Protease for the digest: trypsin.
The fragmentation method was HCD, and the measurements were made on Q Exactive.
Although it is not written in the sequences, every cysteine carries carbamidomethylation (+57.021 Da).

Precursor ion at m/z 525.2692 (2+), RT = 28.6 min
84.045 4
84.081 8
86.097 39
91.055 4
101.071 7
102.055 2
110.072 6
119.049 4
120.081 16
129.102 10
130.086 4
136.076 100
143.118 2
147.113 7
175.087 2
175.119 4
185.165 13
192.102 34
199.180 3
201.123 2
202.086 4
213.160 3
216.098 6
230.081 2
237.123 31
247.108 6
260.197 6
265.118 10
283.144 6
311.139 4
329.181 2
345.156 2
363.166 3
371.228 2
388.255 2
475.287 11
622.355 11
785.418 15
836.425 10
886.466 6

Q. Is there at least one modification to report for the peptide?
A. No modifications to list.

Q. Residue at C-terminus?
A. Residue: lysine (K).

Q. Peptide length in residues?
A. A total of 8 residues.

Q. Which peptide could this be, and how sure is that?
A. YTYFSQLK 0.99

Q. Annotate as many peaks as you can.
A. y1 at 147.11 | y2 at 260.20 | y3 at 388.26 | y4 at 475.29 | y5 at 622.36 | y6 at 785.42 | y7 at 886.47 | b2 at 265.12 | y1-18 at 129.10 | y1-17 at 130.09 | y3-17 at 371.23 | b2-18 at 247.11 | a2 at 237.12 | int. SQ at 216.10 | int. YF-28 at 283.14 | int. YF at 311.14 | int. SQL at 329.18 | int. FSQ-18 at 345.16 | int. FSQ at 363.17 | imm. Q-17 at 84.05 | imm. K-17 at 84.08 | imm. L/I at 86.10 | imm. Q at 101.07 | imm. F at 120.08 | imm. Y at 136.08

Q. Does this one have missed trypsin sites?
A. Zero missed sites.

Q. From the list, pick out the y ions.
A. y1, y2, y3, y4, y5, y6 and y7.

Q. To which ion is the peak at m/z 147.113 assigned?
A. Ion: y1. m/z: 147.113. Corresponds to the last residue (K), charge 1+.